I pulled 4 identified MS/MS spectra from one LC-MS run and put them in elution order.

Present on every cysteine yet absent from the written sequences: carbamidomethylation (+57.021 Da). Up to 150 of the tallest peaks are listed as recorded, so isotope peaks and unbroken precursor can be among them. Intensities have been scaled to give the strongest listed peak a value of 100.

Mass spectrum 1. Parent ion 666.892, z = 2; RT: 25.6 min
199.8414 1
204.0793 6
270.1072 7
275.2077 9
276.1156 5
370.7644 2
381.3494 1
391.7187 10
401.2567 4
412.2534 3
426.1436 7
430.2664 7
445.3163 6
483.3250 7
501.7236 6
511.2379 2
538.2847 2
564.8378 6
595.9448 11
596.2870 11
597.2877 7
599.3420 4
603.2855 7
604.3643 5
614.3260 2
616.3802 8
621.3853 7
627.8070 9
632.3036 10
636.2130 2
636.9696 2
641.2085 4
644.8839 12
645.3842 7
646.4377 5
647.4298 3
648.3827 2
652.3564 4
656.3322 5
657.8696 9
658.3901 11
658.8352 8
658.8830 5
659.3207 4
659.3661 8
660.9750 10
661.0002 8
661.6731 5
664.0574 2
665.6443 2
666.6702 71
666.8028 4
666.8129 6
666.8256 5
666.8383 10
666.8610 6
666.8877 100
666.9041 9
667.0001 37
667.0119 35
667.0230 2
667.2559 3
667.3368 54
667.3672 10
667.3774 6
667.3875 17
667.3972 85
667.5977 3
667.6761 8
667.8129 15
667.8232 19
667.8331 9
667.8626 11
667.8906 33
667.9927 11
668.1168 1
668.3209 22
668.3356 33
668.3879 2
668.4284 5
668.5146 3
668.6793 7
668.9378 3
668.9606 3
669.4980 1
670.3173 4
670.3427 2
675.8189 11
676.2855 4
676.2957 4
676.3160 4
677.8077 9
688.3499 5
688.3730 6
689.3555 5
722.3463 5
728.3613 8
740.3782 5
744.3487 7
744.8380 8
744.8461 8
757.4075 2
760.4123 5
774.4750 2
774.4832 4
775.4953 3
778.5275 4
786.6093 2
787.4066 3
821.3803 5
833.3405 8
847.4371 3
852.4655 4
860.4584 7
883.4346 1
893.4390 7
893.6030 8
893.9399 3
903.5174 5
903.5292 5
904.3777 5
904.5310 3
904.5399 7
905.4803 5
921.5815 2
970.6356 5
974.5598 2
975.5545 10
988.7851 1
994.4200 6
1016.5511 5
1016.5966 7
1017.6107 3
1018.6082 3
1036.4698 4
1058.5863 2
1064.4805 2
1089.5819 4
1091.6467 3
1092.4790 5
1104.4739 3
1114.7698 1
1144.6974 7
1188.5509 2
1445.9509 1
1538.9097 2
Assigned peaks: 275.2077 y2; 412.2534 b4-H2O; 430.2664 b4; 445.3163 y4; 658.3901 precursor-NH3^2; 666.8877 precursor^2; 670.3427 b6-H2O; 688.3499 b6; 774.4750 y7; 787.4066 b7; 903.5174 y8; 1016.5966 y9; 1058.5863 b10; 1144.6974 y10
First choice: TSKLEEVTGLKK
Posterior probability: 90%
Also possible: nothing close
Calculated mass: 1331.7660 Da | Organism: Candidatus Lokiarchaeum

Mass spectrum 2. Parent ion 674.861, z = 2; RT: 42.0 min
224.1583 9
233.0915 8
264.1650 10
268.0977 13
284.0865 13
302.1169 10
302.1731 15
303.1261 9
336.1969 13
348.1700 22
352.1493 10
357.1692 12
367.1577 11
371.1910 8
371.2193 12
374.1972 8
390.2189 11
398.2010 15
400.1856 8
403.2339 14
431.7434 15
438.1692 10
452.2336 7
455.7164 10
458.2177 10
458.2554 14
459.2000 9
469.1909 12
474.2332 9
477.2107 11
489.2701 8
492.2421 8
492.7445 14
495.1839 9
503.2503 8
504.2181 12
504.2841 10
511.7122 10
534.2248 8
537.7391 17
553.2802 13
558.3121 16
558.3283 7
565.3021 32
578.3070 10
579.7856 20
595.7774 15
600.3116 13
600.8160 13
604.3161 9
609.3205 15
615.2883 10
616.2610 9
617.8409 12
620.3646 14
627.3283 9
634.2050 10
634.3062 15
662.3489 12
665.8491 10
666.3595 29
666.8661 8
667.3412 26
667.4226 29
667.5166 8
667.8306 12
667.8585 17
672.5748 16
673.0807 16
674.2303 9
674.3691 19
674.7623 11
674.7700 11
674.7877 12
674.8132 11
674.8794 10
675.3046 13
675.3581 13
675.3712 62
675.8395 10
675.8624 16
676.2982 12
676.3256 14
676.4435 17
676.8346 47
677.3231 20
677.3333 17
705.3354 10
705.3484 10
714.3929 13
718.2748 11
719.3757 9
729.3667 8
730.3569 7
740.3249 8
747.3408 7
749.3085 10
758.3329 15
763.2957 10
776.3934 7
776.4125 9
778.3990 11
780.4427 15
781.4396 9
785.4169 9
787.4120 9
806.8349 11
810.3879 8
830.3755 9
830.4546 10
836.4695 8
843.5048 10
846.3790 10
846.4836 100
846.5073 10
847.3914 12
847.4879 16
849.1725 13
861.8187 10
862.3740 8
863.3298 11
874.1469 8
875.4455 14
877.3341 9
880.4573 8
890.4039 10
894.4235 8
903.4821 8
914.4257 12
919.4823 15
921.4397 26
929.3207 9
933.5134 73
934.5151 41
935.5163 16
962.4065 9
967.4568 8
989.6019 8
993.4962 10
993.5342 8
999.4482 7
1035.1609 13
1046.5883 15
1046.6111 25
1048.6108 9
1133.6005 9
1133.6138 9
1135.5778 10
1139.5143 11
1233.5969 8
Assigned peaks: 303.1261 b3; 398.2010 b4-H2O; 458.2554 y8-H2O^2; 503.2503 b5; 558.3121 y10-H2O^2; 609.3205 y11-NH3^2; 617.8409 y11^2; 665.8491 precursor-H2O^2; 666.3595 precursor-NH3^2; 666.8661 precursor-NH3^2 iso1; 846.4836 y7; 847.4879 y7 iso1; 880.4573 b9-H2O; 933.5134 y8; 934.5151 y8 iso1; 935.5163 y8 iso2; 1046.5883 y9; 1133.6138 y10
First choice: NTSLSPANIYIR
Posterior probability: 90%
Also possible: nothing close
Calculated mass: 1347.7147 Da | Organism: Candidatus Lokiarchaeum

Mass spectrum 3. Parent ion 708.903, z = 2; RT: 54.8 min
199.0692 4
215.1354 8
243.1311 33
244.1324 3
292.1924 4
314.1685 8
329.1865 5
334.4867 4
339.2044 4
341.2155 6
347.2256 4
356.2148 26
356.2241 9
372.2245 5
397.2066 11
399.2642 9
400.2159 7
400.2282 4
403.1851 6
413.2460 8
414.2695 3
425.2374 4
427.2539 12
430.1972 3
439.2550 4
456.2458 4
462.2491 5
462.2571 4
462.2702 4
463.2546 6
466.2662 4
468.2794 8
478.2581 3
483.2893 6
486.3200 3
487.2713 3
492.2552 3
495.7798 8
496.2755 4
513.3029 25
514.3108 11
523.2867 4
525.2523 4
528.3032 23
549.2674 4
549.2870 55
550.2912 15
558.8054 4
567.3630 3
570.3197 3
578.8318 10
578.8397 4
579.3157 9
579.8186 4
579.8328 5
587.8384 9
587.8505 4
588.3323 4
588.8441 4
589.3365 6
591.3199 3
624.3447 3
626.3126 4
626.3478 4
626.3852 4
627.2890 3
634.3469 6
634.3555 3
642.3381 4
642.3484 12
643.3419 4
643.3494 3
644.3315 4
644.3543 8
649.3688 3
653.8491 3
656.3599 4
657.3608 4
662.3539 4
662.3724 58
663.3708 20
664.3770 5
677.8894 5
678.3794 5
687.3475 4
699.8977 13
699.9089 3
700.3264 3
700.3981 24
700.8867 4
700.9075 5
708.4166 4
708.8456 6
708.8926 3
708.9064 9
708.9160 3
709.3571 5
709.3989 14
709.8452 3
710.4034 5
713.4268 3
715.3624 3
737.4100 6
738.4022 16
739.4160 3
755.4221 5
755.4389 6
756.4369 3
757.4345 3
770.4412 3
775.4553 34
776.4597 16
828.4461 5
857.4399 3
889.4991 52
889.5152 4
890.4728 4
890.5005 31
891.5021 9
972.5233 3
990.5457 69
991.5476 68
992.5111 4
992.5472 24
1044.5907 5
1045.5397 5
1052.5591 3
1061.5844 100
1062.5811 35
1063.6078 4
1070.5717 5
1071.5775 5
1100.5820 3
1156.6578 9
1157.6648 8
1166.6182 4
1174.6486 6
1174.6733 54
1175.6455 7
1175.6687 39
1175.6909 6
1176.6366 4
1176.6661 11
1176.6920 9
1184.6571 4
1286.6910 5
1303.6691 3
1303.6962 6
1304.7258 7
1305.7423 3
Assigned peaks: 215.1354 a2; 243.1311 b2; 244.1324 b2 iso1; 314.1685 internal-ELA; 341.2155 internal-NLI; 347.2256 y3; 356.2148 b3; 400.2159 internal-LATN; 403.1851 internal-SDIS; 427.2539 b4; 462.2571 y4; 487.2713 y9-NH3^2; 495.7798 y9^2; 528.3032 b5; 549.2870 y5; 550.2912 y5 iso1; 578.8318 y11-H2O^2; 579.3157 y11-NH3^2; 579.8186 y11-NH3^2 iso1; 587.8384 y11^2; 624.3447 b6-H2O; 642.3484 b6; 643.3494 b6 iso1; 644.3543 y6-H2O; 662.3724 y6; 663.3708 y6 iso1; 664.3770 y6 iso2; 699.8977 precursor-H2O^2; 700.3981 precursor-NH3^2; 737.4100 b7-H2O; 738.4022 b7-NH3; 755.4221 b7; 775.4553 y7; 776.4597 y7 iso1; 889.4991 y8; 890.5005 y8 iso1; 891.5021 y8 iso2; 972.5233 y9-H2O; 990.5457 y9; 991.5476 y9 iso1; 992.5472 y9 iso2; 1052.5591 b10-H2O; 1061.5844 y10; 1062.5811 y10 iso1; 1070.5717 b10; 1071.5775 b10 iso1; 1156.6578 y11-H2O; 1157.6648 y11-H2O iso1; 1166.6182 b11-NH3; 1174.6733 y11; 1175.6687 y11 iso1; 1176.6661 y11 iso2; 1286.6910 y12-NH3; 1303.6962 y12
First choice: IELATNLISDISK
Posterior probability: 99%
Also possible: nothing close
Calculated mass: 1415.7872 Da | Organism: Candidatus Lokiarchaeum

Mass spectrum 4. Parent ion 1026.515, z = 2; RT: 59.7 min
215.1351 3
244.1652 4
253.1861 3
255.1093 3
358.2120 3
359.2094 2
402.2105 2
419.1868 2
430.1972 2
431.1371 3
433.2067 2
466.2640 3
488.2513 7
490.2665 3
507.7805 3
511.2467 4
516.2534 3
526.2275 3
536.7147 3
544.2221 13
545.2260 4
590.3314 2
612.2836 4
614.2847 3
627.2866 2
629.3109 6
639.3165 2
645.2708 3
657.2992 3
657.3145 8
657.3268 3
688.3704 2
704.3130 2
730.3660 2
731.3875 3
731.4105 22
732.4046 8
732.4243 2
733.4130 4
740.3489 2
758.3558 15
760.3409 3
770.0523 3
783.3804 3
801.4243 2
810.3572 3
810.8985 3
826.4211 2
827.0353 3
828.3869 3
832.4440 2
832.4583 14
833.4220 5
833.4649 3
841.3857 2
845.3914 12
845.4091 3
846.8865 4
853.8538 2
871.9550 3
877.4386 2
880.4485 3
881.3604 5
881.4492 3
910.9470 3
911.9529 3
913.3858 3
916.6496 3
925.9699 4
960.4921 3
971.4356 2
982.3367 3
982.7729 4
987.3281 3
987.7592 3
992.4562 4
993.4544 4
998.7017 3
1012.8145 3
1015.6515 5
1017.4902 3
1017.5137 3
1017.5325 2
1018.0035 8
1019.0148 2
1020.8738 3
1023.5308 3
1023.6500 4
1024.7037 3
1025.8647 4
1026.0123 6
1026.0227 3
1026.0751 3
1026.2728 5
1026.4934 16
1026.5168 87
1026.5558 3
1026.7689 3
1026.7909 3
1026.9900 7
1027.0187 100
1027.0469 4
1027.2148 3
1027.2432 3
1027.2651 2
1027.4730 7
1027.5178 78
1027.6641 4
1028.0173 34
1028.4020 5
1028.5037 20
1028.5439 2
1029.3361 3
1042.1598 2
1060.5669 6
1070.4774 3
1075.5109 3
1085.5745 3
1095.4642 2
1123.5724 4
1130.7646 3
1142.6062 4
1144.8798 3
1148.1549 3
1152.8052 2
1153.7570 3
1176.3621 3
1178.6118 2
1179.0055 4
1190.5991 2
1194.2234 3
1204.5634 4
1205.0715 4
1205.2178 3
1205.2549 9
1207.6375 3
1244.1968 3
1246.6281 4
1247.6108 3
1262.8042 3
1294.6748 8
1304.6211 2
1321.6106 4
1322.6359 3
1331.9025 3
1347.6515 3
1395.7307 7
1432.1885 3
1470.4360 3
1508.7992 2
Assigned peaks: 244.1652 y2; 358.2120 y3; 488.2513 internal-PYLN; 544.2221 b5; 545.2260 b5 iso1; 629.3109 a6; 639.3165 y11-NH3^2; 657.3145 b6; 730.3660 a7; 731.4105 y6; 740.3489 b7-H2O; 758.3558 b7; 832.4583 y7; 833.4649 y7 iso1; 845.3914 b8; 992.4562 b9; 993.4544 b9 iso1; 1017.5137 precursor-H2O^2; 1018.0035 precursor-NH3^2; 1026.5168 precursor^2; 1060.5669 y9; 1190.5991 y10-NH3; 1207.6375 y10; 1294.6748 y11; 1321.6106 b12; 1395.7307 y12; 1508.7992 y13
First choice: IGEEDLTSFDLTPYLNPK
Posterior probability: 99%
Also possible: nothing close
Calculated mass: 2051.0099 Da | Organism: Candidatus Lokiarchaeum

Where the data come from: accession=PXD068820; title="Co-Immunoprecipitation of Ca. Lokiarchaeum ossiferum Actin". The sample was obtained from Candidatus Lokiarchaeum ossiferum. Mild formaldehyde crosslinking, detergent lysis, anti-Lokiactin or IgG magnetic-bead IP; on-bead LysC/trypsin digestion, C18 StageTips; nanoLC (Aurora C18, 60 min gradient) on timsTOF HT in DDA-PASEF mode; FragPipe label-free quantification. Sample conditions: material: formaldehyde-crosslinked cell lysate; treatment: anti-Lokiactin antibody pull-down; extract: immunoprecipitation, on-bead digest. Digestion of the proteins employed trypsin. Source instrument: timsTOF HT.